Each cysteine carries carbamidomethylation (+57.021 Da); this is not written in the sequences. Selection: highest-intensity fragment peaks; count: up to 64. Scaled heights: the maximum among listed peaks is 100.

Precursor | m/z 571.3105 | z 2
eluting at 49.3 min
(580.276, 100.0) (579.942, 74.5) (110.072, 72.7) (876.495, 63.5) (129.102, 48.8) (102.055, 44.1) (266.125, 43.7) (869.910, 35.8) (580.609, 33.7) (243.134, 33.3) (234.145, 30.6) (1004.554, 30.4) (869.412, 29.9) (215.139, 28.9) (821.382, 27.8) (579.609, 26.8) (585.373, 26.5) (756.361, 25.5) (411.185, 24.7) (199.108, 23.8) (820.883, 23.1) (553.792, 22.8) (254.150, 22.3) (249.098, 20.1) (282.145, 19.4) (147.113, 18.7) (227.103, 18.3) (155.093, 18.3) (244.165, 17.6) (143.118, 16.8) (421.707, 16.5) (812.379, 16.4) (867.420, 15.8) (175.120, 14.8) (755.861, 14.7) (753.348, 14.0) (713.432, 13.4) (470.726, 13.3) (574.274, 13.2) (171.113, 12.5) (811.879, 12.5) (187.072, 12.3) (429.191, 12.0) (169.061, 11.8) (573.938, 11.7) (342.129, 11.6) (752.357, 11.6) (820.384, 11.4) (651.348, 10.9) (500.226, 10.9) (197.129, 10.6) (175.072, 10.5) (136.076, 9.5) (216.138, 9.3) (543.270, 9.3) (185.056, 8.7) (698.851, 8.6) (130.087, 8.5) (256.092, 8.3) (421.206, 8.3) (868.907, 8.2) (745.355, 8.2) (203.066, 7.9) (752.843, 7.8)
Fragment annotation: 175.120 y(1), 585.373 y(5), 713.432 y(6), 876.495 y(7), 1004.554 y(8), 266.125 b(2), 429.191 b(3), 249.098 b(2)-NH3, 110.072 immonium H, 136.076 immonium Y
Possible sequences:
#1 HQYQPLSLR (prob. 0.99)
Mods: none | Chemical formula: C51H80N16O14 | Mass error: +2.1 ppm | Intensity explained: 22% | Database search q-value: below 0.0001 | Protein match: Large ribosomal subunit protein uL15m (Mrpl15, Q9CPR5) | Location: 90-98

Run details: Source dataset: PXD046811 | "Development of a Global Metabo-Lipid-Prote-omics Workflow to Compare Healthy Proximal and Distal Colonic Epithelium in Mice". Organism(s): Mus musculus. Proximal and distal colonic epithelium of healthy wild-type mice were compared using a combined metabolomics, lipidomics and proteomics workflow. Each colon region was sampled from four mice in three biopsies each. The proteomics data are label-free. Digestion: trypsin. Mass spectrometer Q Exactive HF-X, fragmentation HCD.